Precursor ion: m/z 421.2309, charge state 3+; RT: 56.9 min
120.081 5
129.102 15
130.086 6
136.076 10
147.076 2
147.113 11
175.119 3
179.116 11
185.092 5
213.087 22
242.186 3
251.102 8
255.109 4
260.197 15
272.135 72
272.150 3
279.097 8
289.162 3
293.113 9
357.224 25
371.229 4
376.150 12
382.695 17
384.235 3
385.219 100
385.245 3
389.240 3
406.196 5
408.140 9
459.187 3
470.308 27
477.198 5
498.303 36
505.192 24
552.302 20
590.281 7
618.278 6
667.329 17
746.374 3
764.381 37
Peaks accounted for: 385.219 b(3) | 272.135 b(2) | 764.381 y(6) | 498.303 b(4) | 470.308 a(4) | 357.224 a(3) | 505.192 internal PDYE | 213.087 internal PD | 552.302 y(4) | 382.695 y(6) 2+ | 667.329 y(5) | 260.197 y(2) | 129.102 y(1)-H2O | 376.150 internal PDY | 147.113 y(1) | 136.076 immonium Y | 408.140 internal DYE | 293.113 internal YE | 251.102 internal DY-CO | 279.097 internal DY | 130.086 y(1)-NH3 | 618.278 internal PDYEL | 406.196 internal YEL | 185.092 internal PD-CO | 371.229 y(3)-H2O | 255.109 b(2)-NH3 | 389.240 y(3) | 242.186 y(2)-H2O | 746.374 y(6)-H2O
First choice: RDILPDYELK
How sure: almost certain
Chemical formula: C57H92N14O18 | Calculated mass: 1260.6714 Da | Explained intensity: 92% | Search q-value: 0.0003

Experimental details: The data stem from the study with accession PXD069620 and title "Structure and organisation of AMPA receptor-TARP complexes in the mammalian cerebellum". The specimen is from Sus scrofa domesticus. Native AMPA receptor complexes were purified from pig cerebellar synaptosomes with a GluA4-selective nanobody and analysed by label-free semi-quantitative proteomics to define core subunit and auxiliary subunit (TARP) composition. Triplicate purifications compared digitonin solubilisation, solubilisation with LMNG, and digitonin solubilisation after immunodepletion of GluA2. Experimental condition: material: cerebellar synaptosome AMPA receptor complexes; treatment: GluA4 nanobody (Nb74) pull-down. Proteins were cut into peptides with trypsin. These are HCD spectra acquired on Q Exactive Plus.